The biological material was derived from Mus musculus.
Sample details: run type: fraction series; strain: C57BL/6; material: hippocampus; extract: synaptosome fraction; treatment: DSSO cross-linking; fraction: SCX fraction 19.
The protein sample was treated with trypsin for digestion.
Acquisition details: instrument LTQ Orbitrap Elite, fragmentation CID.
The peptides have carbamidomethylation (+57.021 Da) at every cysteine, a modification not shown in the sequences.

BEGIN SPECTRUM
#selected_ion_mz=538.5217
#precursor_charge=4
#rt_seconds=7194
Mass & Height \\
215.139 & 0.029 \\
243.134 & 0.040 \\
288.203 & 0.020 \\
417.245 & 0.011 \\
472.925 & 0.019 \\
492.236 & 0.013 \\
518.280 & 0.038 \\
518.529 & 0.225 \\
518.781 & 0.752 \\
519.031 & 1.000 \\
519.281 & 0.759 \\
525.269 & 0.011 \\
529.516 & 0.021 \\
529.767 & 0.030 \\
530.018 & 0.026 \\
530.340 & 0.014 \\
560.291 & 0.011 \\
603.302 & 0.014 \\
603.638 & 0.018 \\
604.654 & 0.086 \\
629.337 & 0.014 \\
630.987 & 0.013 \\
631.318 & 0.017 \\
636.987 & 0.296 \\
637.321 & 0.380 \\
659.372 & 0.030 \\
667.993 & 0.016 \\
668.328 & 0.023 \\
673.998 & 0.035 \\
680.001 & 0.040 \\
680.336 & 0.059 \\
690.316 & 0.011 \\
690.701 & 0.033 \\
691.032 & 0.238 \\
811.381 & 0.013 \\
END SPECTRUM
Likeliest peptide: LETEFDSTRHYLEIELR
Chance of being right: 90%
Next best: none found
Molecular formula: C95H147N25O32
Calculated monoisotopic mass: 2150.0644 Da
Error: -3.1 ppm
Intensity explained: 23%
Backbone bonds with an ion: 10 of 16
Organism: Mus musculus
Observed mass: 2150.058 Da
Interpreted peaks:
| m/z | ion |
|---|---|
| 215.139 | a2 |
| 243.134 | b2 |
| 288.203 | y2 |
| 417.245 | y3 |
| 472.925 | y11+++ |
| 560.291 | y13+++ |
| 603.302 | y14+++ |
| 603.638 | y14+++ isotope |
| 636.987 | y15+++ |
| 637.321 | y15+++ isotope |
| 659.372 | y5 |
| 680.001 | y16+++ |
| 680.336 | y16+++ isotope |
| 690.316 | b11++ |
| 811.381 | b13++ |